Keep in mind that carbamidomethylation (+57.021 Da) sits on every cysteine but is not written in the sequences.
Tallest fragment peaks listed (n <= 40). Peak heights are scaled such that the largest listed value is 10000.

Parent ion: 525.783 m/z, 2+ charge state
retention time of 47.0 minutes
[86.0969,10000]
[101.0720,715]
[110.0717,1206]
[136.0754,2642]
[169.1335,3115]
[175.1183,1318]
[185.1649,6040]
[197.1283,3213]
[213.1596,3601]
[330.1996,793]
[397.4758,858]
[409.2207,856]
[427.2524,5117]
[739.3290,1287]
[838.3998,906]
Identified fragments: Imm-L/I 86.0969, y1 175.1183, a2 185.1649, b2 213.1596, y3 409.2207, y6 739.3290, y7 838.3998
Proposed peptides: {"VLVNSEFSR": "very high, 99%"}
Formula: C46H75N13O15; Monoisotopic mass: 1049.5506 Da; Bond coverage: 4 of 8; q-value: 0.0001; Measured neutral mass: 1049.551 Da; Order not shown by the fragments: V1-L2, N4-E6, F7-S8

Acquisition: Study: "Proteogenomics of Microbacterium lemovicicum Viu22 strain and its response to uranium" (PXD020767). Origin (species): Microbacterium sp. LEw-1055. The sample: strain: Viu22. Cleavage enzyme: trypsin. Data acquired on Q Exactive HF.